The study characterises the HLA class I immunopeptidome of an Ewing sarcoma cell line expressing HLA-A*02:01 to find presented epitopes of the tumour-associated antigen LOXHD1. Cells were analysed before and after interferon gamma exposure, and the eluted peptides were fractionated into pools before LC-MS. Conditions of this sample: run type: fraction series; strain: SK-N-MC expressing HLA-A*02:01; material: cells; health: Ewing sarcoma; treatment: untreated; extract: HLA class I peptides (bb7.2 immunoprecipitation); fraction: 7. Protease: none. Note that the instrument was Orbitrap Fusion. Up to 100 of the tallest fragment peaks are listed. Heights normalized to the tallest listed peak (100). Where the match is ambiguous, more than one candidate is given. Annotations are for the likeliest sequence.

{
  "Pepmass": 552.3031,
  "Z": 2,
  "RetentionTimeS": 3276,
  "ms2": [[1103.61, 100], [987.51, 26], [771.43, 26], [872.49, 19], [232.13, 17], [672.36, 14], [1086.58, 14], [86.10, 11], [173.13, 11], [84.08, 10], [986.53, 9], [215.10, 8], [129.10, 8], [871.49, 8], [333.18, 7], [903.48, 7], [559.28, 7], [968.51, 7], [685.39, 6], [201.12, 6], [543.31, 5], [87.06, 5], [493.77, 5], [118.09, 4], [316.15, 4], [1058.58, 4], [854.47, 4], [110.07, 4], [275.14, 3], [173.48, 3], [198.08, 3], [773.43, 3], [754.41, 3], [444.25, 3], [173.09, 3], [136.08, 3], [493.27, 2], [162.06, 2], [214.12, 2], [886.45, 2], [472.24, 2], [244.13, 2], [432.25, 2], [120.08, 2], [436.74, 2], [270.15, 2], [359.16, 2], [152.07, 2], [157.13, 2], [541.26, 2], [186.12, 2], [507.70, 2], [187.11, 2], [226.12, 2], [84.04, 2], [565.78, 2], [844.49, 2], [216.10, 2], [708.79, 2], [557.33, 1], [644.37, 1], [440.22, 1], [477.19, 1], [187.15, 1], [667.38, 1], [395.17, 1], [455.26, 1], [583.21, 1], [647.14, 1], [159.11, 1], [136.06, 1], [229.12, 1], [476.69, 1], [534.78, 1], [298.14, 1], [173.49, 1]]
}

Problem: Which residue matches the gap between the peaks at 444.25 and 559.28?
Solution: The distance between the peaks is 115.03, which fits the residue mass of aspartate (D), 115.03.

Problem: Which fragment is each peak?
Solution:
m/z 1103.61: p
m/z 771.43: b7
m/z 872.49: b8
m/z 232.13: y2
m/z 672.36: b6
m/z 86.10: imm. L/I
m/z 173.13: a2
m/z 84.08: imm. K-NH3
m/z 986.53: b9
m/z 215.10: y2-NH3
m/z 333.18: y3
m/z 903.48: y8
m/z 559.28: b5
m/z 968.51: b9-H2O
m/z 201.12: b2
m/z 543.31: p-H2O++
m/z 87.06: imm. N
m/z 118.09: y1
m/z 316.15: b3
m/z 854.47: b8-H2O
m/z 444.25: b4
m/z 214.12: y2-H2O
m/z 886.45: y8-NH3
m/z 472.24: LDKD internal
m/z 244.13: DK internal
m/z 432.25: y4
m/z 436.74: b8++
m/z 359.16: DKD internal
m/z 541.26: b5-H2O
m/z 844.49: a8
m/z 216.10: TN internal
m/z 644.37: a6
m/z 229.12: LD internal
m/z 298.14: b3-H2O

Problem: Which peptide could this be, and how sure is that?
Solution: SLDKDIVTNV (prob. 99%)

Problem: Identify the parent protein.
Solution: Dihydropyrimidine dehydrogenase [NADP(+)] (DPYD, Q12882), residues 577 to 586.

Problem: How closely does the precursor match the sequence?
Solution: Calc. m/z 552.3008, error +4.2 ppm.

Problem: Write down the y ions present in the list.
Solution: y1, y2, y3, y4 and y8.